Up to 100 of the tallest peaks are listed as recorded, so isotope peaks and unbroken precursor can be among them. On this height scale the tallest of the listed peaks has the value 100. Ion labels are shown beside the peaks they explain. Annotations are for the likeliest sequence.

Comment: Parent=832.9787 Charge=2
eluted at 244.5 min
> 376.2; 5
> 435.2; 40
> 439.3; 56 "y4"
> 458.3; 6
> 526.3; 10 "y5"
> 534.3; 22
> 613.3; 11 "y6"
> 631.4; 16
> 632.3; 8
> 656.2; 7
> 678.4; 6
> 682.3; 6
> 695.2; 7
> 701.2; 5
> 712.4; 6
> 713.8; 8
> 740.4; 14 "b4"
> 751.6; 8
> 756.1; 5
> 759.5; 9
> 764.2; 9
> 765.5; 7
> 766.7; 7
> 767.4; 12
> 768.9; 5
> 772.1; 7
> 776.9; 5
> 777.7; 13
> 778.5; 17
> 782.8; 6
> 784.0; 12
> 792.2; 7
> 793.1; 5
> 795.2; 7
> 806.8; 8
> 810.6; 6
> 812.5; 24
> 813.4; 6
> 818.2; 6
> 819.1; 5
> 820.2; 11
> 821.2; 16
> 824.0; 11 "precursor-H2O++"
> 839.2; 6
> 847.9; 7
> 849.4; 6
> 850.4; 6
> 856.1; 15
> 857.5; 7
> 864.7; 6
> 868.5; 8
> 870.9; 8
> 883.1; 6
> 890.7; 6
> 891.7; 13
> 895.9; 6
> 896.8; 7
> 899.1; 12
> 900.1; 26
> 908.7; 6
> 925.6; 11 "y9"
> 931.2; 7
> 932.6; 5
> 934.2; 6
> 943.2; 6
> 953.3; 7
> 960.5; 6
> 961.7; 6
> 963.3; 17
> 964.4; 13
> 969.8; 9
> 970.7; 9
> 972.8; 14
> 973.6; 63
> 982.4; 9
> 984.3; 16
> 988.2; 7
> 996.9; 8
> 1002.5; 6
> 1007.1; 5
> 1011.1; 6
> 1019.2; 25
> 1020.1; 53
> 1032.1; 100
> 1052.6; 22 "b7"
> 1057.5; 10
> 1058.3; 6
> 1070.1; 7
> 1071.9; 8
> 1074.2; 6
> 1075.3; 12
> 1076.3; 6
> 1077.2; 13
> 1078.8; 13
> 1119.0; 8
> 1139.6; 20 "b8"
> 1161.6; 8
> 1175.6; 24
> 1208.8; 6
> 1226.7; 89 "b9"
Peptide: [+229.1629]-NPLWVNVSSPPLL
Confidence: high
Modifications: a TMT 6/10/11-plex tag on the N-terminus; Formula: C76[13C]4H126N17[15N]O20; Precursor error: -4.3 ppm; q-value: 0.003; Source protein: Aldo-keto reductase family 1 member D1 (Akr1d1, P31210); Position in protein: 227-239; Taxon: Rattus norvegicus

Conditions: The sample derives from Rattus norvegicus. Experimental condition: strain: Han Wistar (RjHan:WI); time: 12 weeks on diet; diet: CDAA and CSAA animals mixed in one TMT plex. enzyme=trypsin. Acquisition: CID on Orbitrap Fusion Lumos. Fragment tolerance: 0.5 m/z.